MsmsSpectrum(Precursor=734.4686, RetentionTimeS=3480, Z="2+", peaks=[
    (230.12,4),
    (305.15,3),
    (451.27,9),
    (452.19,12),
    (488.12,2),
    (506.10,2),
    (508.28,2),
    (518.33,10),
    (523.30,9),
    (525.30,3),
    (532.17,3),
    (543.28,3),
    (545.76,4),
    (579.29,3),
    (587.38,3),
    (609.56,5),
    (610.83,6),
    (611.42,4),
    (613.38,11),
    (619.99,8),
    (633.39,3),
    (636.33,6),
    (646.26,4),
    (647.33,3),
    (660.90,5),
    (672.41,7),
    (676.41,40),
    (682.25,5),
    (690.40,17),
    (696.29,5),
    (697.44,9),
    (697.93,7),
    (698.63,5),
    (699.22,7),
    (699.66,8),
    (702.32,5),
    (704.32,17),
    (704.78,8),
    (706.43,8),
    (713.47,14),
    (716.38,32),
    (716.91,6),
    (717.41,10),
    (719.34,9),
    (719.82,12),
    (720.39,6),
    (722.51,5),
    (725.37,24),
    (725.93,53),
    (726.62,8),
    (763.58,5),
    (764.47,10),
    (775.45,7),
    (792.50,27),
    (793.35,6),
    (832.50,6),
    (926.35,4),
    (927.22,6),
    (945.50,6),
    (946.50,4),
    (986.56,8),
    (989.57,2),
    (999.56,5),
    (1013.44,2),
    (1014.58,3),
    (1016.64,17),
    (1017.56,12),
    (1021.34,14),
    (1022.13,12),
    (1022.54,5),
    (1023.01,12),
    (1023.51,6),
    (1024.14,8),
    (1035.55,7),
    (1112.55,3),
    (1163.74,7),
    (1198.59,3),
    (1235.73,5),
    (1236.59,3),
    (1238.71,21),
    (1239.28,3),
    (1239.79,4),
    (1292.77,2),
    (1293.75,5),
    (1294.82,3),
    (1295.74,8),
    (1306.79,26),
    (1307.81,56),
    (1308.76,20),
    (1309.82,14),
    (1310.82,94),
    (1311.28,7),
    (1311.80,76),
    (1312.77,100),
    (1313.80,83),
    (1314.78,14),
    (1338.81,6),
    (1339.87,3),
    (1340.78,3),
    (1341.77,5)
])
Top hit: [TMTpro]-FALRPGAK[TMTpro] 0.90
Formula: C56[13C]14H116N14[15N]4O15; Explained intensity: 17%; Bond coverage: 6 of 7; Source protein: ABC-type dipeptide transport system, periplasmic component (KY5_2634, A0A291Q7R3); Location: 123-130; Observed mass: 1466.923 Da
Assigned peaks:
451.27: y1 +K[TMTpro]
579.29: y3 +GA
676.41: y4 +P
832.50: y5 +R
1016.64: y7 +AL
452.19: b1 +[TMTpro]-F
523.30: b2 +A
636.33: b3 +L
792.50: b4 +R
775.45: b4-NH3
764.47: a4
989.57: a7
725.93: prec-H2O++
793.35: b4 isotope

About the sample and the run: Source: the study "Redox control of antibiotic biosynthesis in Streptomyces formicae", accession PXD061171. The origin of the sample is Streptomyces formicae. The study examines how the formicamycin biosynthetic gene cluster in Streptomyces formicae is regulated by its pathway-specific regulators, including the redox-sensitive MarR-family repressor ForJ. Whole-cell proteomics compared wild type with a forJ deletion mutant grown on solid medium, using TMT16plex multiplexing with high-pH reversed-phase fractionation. Sample conditions: material: whole-cell biomass; medium: SFM agar; time: 5 days growth. The protease used was trypsin. The fragmentation method was CID, and the measurements were made on Orbitrap Eclipse. Expect fragment mass errors of up to 0.5 m/z.